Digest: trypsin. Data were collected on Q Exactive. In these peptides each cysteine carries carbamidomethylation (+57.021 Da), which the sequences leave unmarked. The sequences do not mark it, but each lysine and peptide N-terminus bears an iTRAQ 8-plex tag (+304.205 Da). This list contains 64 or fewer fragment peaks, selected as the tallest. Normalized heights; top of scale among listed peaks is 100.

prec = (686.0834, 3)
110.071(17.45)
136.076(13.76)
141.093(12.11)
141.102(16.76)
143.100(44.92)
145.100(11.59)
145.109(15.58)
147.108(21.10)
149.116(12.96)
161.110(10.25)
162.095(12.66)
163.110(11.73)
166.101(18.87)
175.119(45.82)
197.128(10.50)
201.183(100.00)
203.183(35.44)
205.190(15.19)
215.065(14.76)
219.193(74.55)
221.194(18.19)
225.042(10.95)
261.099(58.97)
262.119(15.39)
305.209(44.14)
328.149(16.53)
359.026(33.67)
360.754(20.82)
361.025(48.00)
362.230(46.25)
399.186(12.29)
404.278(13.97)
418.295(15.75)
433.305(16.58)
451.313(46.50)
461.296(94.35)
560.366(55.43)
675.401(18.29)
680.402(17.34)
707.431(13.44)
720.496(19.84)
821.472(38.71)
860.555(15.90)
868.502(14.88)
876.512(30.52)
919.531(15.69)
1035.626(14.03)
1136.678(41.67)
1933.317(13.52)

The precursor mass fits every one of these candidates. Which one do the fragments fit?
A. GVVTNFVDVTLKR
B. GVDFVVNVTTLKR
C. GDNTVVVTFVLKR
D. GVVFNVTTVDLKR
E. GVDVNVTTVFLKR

It is D, GVVFNVTTVDLKR.

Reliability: 0.99
Interpreted peaks: 461.296: b2, 560.366: b3, 362.230: b1, 175.119: y1, 305.209: cleaved tag, 1136.678: y7, 821.472: b5, 360.754: y3^2, 720.496: y3, 675.401: y9^2, 680.402: parent-NH3^3, 433.305: a2, 1035.626: y6, 707.431: b4